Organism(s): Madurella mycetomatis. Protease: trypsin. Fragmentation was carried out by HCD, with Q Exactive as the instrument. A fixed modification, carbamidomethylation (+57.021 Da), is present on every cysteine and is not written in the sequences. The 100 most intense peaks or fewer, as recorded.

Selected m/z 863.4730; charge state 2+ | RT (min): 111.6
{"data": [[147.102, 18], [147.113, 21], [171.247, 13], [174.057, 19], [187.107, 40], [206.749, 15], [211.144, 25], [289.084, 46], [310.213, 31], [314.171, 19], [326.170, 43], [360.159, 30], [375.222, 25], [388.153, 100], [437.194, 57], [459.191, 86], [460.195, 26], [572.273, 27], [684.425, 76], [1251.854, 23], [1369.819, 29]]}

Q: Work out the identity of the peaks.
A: 147.113 is y1; 375.222 is y3; 684.425 is y6; 174.057 is b1; 289.084 is b2; 388.153 is b3; 459.191 is b4; 572.273 is b5; 360.159 is a3; 211.144 is int(PL); 310.213 is int(PLV); 314.171 is int(ALE); 326.170 is int(LDP); 460.195 is b4 iso1

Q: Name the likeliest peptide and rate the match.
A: {"[+42.0106]-MDVALEILDPLVLDK": "high, 99%"}

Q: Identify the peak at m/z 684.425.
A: m/z 684.425 is identified as y6, representing the last 6 residues (PLVLDK), charge 1+.

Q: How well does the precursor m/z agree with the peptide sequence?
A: Error +2.6 ppm vs. calculated m/z 863.4708.

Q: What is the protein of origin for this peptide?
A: Lathosterol oxidase (MMYC01_204713, A0A175W6K4), residues 1 to 15.

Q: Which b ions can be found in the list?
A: b1, b2, b3, b4 and b5.